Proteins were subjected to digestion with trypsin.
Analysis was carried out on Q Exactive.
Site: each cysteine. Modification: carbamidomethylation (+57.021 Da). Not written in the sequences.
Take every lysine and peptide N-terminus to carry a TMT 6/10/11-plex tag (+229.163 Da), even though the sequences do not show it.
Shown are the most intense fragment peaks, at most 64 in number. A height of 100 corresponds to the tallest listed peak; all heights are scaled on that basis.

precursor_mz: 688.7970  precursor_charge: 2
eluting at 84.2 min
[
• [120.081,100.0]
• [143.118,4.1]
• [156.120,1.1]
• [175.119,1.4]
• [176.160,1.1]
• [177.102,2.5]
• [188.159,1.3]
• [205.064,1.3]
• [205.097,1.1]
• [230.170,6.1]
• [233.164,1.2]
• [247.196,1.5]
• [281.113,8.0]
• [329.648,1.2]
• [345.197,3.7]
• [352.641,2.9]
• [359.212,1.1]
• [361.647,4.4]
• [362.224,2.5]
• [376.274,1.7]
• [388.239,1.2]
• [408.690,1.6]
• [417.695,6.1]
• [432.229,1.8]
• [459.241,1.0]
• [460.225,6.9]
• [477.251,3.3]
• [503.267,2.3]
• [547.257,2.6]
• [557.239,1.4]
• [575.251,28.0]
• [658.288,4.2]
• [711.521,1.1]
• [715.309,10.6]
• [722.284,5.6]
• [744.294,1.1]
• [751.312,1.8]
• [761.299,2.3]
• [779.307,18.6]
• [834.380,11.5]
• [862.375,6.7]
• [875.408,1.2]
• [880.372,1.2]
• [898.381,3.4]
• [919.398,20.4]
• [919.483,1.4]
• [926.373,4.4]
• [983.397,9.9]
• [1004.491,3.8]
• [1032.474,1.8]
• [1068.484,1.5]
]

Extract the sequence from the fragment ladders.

The neutral mass calculated from the precursor m/z 688.7970 and charge 2+ is 1375.579 Da.

Reading the b ions from the N-terminus, with a proton (1.007) as the start:
b1 345.197: +344.190 = D with the terminal +229.16
b2 460.225: +115.028 = D
b3 575.251: +115.026 = D
b4 722.284: +147.033 = M(+15.99)
b5 779.307: +57.023 = G
b6 926.373: +147.066 = F
b7 983.397: +57.024 = G
The whole peptide (MH+ - H2O) lies 375.18 above the last b ion, matching an open gap

From these steps alone: DDDM(ox)GFG[375.18 Da].

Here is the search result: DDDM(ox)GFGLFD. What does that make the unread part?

375.18: LFD, 375.179 by calculation
Its calculated mass is 1375.580 Da, and the precursor gives 1375.579.

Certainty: 0.99
Fragment matches: [(120.081, "imm. F"), (575.251, "b3"), (919.398, "b7-CH4SO"), (779.307, "b5"), (715.309, "b5-CH4SO"), (983.397, "b7"), (281.113, "y2"), (460.225, "b2"), (862.375, "b6-CH4SO"), (230.170, "whole tag"), (722.284, "b4"), (926.373, "b6"), (658.288, "b4-CH4SO"), (345.197, "b1"), (898.381, "a6"), (547.257, "a3"), (177.102, "int. GF-CO"), (761.299, "b5-H2O"), (751.312, "a5"), (432.229, "a2"), (557.239, "b3-H2O"), (205.064, "int. M(ox)G"), (205.097, "int. GF")]